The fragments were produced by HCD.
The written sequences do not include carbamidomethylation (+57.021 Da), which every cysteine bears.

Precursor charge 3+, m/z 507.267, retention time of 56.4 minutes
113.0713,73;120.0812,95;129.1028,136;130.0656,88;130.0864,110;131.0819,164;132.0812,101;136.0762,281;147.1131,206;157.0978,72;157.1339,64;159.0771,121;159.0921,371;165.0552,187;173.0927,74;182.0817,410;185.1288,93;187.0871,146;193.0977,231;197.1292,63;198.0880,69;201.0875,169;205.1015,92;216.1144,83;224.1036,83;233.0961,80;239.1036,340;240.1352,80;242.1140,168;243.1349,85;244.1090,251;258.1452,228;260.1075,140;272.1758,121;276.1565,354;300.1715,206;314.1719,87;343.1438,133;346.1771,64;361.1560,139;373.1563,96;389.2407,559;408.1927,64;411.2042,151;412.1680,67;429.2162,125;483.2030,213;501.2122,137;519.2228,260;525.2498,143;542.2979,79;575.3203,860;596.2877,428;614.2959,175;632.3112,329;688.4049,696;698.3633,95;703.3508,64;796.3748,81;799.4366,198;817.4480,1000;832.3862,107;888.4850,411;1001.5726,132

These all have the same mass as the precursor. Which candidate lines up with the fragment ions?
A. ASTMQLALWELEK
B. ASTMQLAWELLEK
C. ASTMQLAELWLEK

The answer is C. Matching the b and y ions to the spectrum gives 10 for A, 10 for B and 13 for C.

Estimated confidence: firm
Assignments:
y6: 817.4480
y4: 575.3203
y5: 688.4049
y3: 389.2407
y7: 888.4850
imm. W: 159.0921
y2: 276.1565
b6: 632.3112
b5: 519.2228
y2-18: 258.1452
y1: 147.1131
int(LW): 300.1715
y6-18: 799.4366
b6-18: 614.2959
int(AE): 201.0875
b3-18: 242.1140
a2: 131.0819
int(ELW-18): 411.2042
int(MQ): 260.1075
int(TMQ): 361.1560
b5-18: 501.2122
y1-18: 129.1028
int(TMQ-18): 343.1438
y8: 1001.5726
int(ELW): 429.2162
int(LW-28): 272.1758
b2: 159.0771
y1-17: 130.0864
b8: 832.3862
b4-18: 373.1563
int(LA): 185.1288
int(TM-28): 205.1015
int(LAE): 314.1719
int(EL): 243.1349
int(TM): 233.0961
int(ELWL): 542.2979
int(AE-28): 173.0927
int(LA-28): 157.1339
b7: 703.3508